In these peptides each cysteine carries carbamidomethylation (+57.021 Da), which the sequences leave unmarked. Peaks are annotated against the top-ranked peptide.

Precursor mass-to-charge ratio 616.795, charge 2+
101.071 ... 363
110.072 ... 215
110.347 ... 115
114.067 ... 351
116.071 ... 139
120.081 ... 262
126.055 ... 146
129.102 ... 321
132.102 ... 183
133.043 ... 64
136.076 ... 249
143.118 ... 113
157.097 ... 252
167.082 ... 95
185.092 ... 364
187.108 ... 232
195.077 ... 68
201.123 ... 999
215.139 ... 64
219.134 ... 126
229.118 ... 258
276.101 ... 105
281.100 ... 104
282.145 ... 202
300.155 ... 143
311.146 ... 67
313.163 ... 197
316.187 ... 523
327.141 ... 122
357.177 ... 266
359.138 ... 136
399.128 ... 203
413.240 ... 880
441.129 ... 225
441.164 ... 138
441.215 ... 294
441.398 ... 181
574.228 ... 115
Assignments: y1 = 132.102, y2 = 219.134, y3 = 316.187, y4 = 413.240, b2 = 229.118, b3 = 357.177, a2 = 201.123, internal SPP = 282.145, Q immonium = 101.071
Peptide call: DIQM(+15.99)TQSPPSL 0.99
Mods: oxidation on M4 | Chemical formula: C51H85N13O20S | Bond coverage: 6 of 10 | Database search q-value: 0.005 | Neutral mass: 1231.575 Da | Residues whose order the peaks leave open: D1-I2, M4-S7

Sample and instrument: Sample source (organism): Rattus norvegicus. Enzymatic digestion was performed using trypsin.